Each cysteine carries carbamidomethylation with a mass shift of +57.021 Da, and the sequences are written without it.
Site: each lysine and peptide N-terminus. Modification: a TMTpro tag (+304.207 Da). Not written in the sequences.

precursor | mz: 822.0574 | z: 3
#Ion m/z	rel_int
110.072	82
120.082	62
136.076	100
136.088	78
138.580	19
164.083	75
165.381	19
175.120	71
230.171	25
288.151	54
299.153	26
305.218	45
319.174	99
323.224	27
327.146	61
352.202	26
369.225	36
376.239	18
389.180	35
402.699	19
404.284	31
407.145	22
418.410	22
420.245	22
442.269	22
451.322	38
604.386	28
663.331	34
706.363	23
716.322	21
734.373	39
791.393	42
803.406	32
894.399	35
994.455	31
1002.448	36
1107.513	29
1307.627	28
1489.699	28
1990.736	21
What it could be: {"DGEGACYTSLISDVCYPPR": "very likely, 90%"}
Modifications: only the fixed ones
Elemental formula: C99[13C]7H163N25[15N]2O36S2
Calculated monoisotopic mass: 2463.1371 Da
Error: +5.4 ppm
Share of listed intensity explained: 31%
Source protein: Reticulon-1 (Rtn1, Q8K0T0)
Residues: 99-117
Taxon: Mus musculus
Fragment ions:
136.076,immonium Y
175.120,y1
305.218,intact tag
791.393,y6
734.373,b5
369.225,y3
894.399,b6
663.331,b4
994.455,y17++
352.202,y3-NH3
420.245,b1

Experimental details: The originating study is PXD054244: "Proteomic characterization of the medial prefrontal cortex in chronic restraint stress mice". The sample derives from Mus musculus. Experimental condition: material: medial prefrontal cortex. Digestion: trypsin. Tandem mass spectra were obtained on Orbitrap Fusion Lumos.